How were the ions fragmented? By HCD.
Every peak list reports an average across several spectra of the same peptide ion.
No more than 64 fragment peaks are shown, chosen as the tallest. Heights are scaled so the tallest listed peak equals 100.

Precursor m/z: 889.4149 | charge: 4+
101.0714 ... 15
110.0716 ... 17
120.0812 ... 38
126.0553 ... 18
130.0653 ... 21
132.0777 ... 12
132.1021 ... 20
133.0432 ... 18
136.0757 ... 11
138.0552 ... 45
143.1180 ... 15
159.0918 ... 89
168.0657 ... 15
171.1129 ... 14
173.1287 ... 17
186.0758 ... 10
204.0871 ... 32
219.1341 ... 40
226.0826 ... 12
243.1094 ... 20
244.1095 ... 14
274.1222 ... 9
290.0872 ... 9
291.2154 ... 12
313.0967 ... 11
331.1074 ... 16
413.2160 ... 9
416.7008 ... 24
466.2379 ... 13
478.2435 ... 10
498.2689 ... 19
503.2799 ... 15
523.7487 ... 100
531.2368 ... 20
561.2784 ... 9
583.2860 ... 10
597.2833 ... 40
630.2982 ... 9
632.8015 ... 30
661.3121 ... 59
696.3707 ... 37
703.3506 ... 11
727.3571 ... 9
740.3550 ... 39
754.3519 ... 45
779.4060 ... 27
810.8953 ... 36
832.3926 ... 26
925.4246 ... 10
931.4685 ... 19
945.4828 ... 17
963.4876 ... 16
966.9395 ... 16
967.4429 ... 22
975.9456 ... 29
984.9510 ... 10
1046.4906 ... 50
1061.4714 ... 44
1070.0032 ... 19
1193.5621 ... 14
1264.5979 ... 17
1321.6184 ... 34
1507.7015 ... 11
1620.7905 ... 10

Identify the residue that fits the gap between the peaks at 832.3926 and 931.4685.
The match is valine (V): gap 99.0759, residue mass 99.0684.

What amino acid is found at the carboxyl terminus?
It is leucine or isoleucine (L/I).

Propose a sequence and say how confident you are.
(itraq4)-RSDAEEVDFAGWLC(cam)STIGLNQPST(ph)PTHAASI
Probability correct: 90%
Alternatives: (itraq4)-RSDAEEVDFAGWLC(cam)STIGLNQPS(ph)TPTHAASI 5%

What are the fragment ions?
- 101.0714: immonium Q
- 110.0716: immonium H
- 120.0812: immonium F
- 132.1021: y1
- 133.0432: immonium C(cam)
- 143.1180: int. IG-CO
- 159.0918: immonium W
- 171.1129: int. IG
- 219.1341: y2
- 243.1094: int. NQ
- 244.1095: int. GW
- 274.1222: int. LC(cam)
- 413.2160: int. GLNQ
- 416.7008: b6^2
- 466.2379: b7^2
- 478.2435: int. PTHAA
- 498.2689: y5
- 523.7487: b8^2
- 531.2368: y10^2
- 597.2833: b9^2
- 632.8015: b10^2
- 661.3121: b11^2
- 696.3707: y7
- 703.3506: b5
- 754.3519: b12^2
- 779.4060: y8-H3PO4
- 810.8953: b13^2
- 832.3926: b6
- 925.4246: b15-H2O^2
- 931.4685: b7
- 963.4876: y10-H3PO4
- 975.9456: b16-H2O^2
- 984.9510: b16^2
- 1046.4906: b8
- 1061.4714: y10
- 1070.0032: b18^2
- 1193.5621: b9
- 1264.5979: b10
- 1321.6184: b11
- 1507.7015: b12
- 1620.7905: b13

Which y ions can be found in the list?
y1, y2, y5, y7 and y10.